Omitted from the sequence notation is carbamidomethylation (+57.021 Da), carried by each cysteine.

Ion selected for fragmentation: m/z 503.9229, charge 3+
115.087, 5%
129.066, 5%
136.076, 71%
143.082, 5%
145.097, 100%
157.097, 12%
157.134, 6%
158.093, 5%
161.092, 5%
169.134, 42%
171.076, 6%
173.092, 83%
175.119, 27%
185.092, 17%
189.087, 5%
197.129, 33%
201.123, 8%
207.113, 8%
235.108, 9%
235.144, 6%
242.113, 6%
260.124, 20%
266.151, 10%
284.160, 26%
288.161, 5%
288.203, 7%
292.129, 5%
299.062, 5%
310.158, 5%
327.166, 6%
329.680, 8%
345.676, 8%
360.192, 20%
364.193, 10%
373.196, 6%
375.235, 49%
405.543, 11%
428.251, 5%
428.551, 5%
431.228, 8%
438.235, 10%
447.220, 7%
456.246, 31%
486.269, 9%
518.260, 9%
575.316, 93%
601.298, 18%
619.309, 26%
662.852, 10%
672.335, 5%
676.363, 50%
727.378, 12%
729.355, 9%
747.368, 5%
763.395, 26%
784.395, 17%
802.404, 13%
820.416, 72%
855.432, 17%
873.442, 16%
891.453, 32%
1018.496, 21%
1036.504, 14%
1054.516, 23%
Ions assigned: {"y1 +R": 175.12, "y2 +L": 288.20, "y3 +S": 375.24, "y5 +AE": 575.32, "y5++": 288.16, "y6 +T": 676.36, "y7 +S": 763.40, "y8 +G": 820.42, "y9 +A": 891.45, "y10 +Y": 1054.52, "b2 +TA": 173.09, "b3 +S": 260.12, "b5 +PV": 456.25, "b6 +Y": 619.31, "b8 +AG": 747.37, "y1-NH3": 158.09, "y4-H2O": 486.27, "y6-H2O++": 329.68, "y7-H2O++": 373.20, "y8-H2O": 802.40, "y9-H2O": 873.44, "y10-H2O": 1036.50, "b3-H2O": 242.11, "b5-H2O": 438.24, "b6-H2O": 601.30, "b7-H2O": 672.34, "b8-H2O": 729.36, "a2": 145.10, "a5": 428.25, "int AG": 129.07, "int SP-CO": 157.10, "int ST-CO": 161.09, "int PV-CO": 169.13, "int ST-H2O": 171.08, "int SP": 185.09, "int ST": 189.09, "int PV": 197.13, "int SL": 201.12, "int YA-CO": 207.11, "int YA": 235.11, "int SPV-H2O": 266.15, "int SPV": 284.16, "int YAG": 292.13, "int PVY": 360.19, "int PVYA": 431.23, "Y immonium": 136.08}
Candidates, best first:
  TASPVYAGSTAESLR [99%]
Molecular formula: C64H104N18O24
Precursor mass error: -0.1 ppm
Bonds covered: 11 of 14
Protein: Phycobilisome 32.1 kDa linker polypeptide, phycocyanin-associated, rod 2 (cpcC2, P73204)
Protein positions: 198-212
Observed mass: 1508.747 Da
Peptide ends: one end was not made by the enzyme
Stretches of unproven order: T1-A2, P4-V5, A11-E12

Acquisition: Species sampled: Synechocystis sp. PCC 6803 substr. GT-I. The sample: strain: PCC 6803 substrain GT-I; material: cells; medium: BG-11; setting: turbidostat photobioreactor, artificial day-night light regime, 7% CO2. Enzyme used for proteolysis: trypsin. Spectra were recorded on Q Exactive HF using HCD fragmentation.